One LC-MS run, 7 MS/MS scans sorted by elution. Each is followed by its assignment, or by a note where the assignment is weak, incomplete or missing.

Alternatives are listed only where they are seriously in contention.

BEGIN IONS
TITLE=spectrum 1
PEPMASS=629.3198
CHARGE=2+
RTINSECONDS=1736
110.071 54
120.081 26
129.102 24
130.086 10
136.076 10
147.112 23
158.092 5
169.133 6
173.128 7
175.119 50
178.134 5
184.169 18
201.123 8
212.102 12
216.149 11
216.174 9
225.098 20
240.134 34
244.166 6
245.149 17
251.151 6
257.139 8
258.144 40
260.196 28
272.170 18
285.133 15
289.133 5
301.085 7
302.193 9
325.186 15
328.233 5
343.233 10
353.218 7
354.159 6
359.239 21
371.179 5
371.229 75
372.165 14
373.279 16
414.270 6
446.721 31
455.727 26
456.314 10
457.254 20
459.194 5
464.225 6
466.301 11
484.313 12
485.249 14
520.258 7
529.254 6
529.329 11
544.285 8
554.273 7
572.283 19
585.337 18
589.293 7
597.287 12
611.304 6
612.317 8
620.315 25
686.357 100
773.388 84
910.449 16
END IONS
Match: LSFHSPSAQQR
Match confidence: very high, 99%
Alternative assignments: nothing close
Modifications: none
Bond coverage: 5 of 10
From protein: Kinesin family member 13B (Kif13b, A0A286YCV9)
Residues: 657-667
Residues whose order the peaks leave open: L1-S2, P6-Q10
Peak labels:
175.119 y1+
686.357 y6+
773.388 y7+
910.449 y8+
455.727 y8++
201.123 b2+
485.249 b4+
572.283 b5+
158.092 y1-NH3+
446.721 y8-H2O++
520.258 y9-H2O++
554.273 b5-H2O+
173.128 a2+
457.254 a4+
544.285 a5+
620.315 p-H2O++
225.098 internal-HS
257.139 internal-FH-CO
285.133 internal-FH
372.165 internal-SFH
459.194 internal-SFHS
110.071 imm H
120.081 imm F

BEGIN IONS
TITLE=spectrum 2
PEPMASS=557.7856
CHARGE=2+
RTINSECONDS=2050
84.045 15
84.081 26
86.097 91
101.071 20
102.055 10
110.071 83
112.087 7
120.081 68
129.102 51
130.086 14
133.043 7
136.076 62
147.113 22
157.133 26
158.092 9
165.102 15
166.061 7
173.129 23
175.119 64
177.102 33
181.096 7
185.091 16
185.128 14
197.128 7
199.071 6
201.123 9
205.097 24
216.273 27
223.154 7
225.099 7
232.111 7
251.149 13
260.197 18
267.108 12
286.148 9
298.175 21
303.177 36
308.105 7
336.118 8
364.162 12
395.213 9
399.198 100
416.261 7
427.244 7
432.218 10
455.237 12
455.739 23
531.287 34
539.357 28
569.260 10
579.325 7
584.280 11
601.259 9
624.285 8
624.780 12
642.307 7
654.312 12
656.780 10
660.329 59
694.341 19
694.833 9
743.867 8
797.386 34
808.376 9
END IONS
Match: GFLHEVEQR
Match confidence: very high, 99%
Alternative assignments: nothing close
Modifications: none
Bond coverage: 7 of 8
From protein: FERM, ARHGEF and pleckstrin domain-containing protein 2 (Farp2, Q91VS8)
Residues: 595-603
Residues whose order the peaks leave open: G1-F2
Peak labels:
175.119 y1+
303.177 y2+
432.218 y3+
531.287 y4+
660.329 y5+
797.386 y6+
399.198 y6++
455.739 y7++
205.097 b2+
455.237 b4+
584.280 b5+
158.092 y1-NH3+
286.148 y2-NH3+
177.102 a2+
427.244 a4+
223.154 internal-LH-CO
251.149 internal-LH
267.108 internal-HE
84.045 imm E-H2O
86.097 imm L/I
101.071 imm Q
102.055 imm E
110.071 imm H
112.087 imm R-NH3
120.081 imm F

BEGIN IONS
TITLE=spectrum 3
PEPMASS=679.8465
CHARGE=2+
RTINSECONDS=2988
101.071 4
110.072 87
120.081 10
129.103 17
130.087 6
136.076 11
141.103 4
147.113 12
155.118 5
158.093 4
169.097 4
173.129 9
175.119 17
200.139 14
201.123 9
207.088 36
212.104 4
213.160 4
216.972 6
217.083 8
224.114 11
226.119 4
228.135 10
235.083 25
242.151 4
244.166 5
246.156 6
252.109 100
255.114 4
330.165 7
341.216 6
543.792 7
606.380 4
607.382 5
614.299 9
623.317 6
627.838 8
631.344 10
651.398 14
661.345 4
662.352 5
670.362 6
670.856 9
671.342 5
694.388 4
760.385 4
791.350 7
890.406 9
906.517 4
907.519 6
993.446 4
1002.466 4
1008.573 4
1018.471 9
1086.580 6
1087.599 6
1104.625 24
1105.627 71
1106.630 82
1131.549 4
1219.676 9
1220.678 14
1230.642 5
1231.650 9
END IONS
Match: NLLQVDQNC(cam)VR
Match confidence: high, 90%
Alternative assignments: nothing close
Modifications: carbamidomethylation on C9
Bond coverage: 5 of 10
Residues whose order the peaks leave open: N1-L2, D6-V10
Peak labels:
175.119 y1+
791.350 y6+
890.406 y7+
1018.471 y8+
1131.549 y9+
228.135 b2+
341.216 b3+
158.093 y1-NH3+
200.139 a2+
671.342 p-NH3++
101.071 imm Q

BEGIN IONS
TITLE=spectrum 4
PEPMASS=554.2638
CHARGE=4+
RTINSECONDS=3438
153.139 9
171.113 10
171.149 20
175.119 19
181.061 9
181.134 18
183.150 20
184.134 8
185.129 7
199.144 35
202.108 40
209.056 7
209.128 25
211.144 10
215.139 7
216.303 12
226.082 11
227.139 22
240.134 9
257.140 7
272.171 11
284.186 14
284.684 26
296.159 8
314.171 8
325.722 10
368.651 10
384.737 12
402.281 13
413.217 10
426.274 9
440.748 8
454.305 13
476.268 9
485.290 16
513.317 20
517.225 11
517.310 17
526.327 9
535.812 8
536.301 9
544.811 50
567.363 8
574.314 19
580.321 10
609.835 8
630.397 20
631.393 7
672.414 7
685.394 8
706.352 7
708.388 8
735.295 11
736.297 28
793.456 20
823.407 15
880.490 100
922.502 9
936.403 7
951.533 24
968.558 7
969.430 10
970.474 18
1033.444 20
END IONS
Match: ENPLVNYTHLPTAMM(ox)DHSK
Match confidence: very low, 30%
Alternative assignments: ENPLVNYTHLPTAM(ox)MDHSK, very low, 30%
The peaks do not settle the modification site.
Peak labels for the leading candidate:
936.403 y8+
1033.444 y9+
517.225 y9++
226.082 b2-H2O+

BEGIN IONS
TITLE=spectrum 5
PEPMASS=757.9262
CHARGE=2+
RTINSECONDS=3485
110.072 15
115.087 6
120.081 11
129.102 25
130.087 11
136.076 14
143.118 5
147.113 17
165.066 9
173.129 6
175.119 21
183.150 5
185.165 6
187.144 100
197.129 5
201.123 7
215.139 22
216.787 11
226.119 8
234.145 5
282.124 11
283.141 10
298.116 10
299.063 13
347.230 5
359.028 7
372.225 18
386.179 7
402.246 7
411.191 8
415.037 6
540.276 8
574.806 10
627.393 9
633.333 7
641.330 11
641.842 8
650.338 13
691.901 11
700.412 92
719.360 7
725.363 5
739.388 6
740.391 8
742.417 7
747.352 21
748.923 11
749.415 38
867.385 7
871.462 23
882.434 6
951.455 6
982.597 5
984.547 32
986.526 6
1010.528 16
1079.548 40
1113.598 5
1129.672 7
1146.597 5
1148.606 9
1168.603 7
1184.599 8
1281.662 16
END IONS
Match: DNRFPKILENLR
Match confidence: very high, 99%
Alternative assignments: nothing close
Modifications: none
Bond coverage: 7 of 11
From protein: Creatine kinase U-type, mitochondrial (Ckmt1, P30275)
Residues: 339-350
Residues whose order the peaks leave open: N2-R3, P5-I7, N10-L11
Peak labels:
175.119 y1+
402.246 y3+
982.597 y8+
1129.672 y9+
700.412 y11++
386.179 b3+
871.462 b7+
984.547 b8+
1113.598 b9+
691.901 y11-NH3++
740.391 b6-H2O+
748.923 p-H2O++
749.415 p-NH3++
120.081 imm F

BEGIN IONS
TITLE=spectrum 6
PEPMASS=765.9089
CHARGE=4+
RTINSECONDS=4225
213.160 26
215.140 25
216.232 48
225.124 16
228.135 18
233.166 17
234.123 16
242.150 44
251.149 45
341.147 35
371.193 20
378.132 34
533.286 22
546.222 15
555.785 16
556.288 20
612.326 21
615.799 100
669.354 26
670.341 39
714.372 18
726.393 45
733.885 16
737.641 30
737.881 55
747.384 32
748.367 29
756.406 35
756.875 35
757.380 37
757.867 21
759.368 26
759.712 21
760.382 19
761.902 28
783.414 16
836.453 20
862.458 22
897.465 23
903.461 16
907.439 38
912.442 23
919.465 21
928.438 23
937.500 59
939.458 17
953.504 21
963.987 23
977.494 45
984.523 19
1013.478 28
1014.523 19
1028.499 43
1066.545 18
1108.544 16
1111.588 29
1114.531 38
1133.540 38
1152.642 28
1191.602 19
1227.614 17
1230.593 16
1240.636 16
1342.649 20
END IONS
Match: IHNDVDRFLINLGQGKETLNLHFNPR
Match confidence: high, 90%
Alternative assignments: nothing close
Modifications: none
Bond coverage: 10 of 25
From protein: Galectin-2 (Lgals2, Q9CQW5)
Residues: 24-49
Residues whose order the peaks leave open: I1-H2, N3-L9, L12-K16, T18-L19, F23-R26
Peak labels:
533.286 y4+
670.341 y5+
783.414 y6+
897.465 y7+
1111.588 y9+
1240.636 y10+
862.458 y15++
919.465 y16++
937.500 y24+++
251.149 b2+
555.785 b9++
612.326 b10++
669.354 b11++
556.288 b9++ iso1

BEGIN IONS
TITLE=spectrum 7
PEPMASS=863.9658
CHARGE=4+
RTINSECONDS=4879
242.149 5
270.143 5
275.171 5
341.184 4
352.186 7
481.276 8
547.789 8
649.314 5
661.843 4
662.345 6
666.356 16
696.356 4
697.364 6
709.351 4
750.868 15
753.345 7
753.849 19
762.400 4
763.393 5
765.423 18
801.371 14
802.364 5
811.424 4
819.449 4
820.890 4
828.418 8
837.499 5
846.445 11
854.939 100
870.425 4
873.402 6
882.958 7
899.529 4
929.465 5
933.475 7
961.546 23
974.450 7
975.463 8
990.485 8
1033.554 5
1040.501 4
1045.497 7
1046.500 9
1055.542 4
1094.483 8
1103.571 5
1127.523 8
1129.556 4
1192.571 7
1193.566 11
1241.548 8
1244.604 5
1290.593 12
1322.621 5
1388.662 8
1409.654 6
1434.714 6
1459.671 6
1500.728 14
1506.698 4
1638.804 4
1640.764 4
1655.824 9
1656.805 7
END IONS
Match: QRPIHLSFDIDAFDPKLAPATGTPVVGGLTYR
Match confidence: low, 60%
Alternative assignments: nothing close
Peak labels:
666.356 y6+
765.423 y7+
961.546 y9+
481.276 y9++
547.789 b9++
661.843 b11++
697.364 b12++
1655.824 b14+
828.418 b14++
1638.804 b14-NH3+
270.143 internal-PAT
341.184 internal-DPK
662.345 b11++ iso1

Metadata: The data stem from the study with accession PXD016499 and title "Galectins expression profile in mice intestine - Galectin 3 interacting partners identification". The specimen is from Mus musculus. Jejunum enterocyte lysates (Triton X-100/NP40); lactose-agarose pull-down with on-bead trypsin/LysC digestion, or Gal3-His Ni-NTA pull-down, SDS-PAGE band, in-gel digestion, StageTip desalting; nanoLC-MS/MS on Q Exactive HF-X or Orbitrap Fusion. Sample conditions: strain: C57BL/6; material: jejunum enterocytes. Protein cleavage by trypsin. The technique used to fragment the peptides was HCD.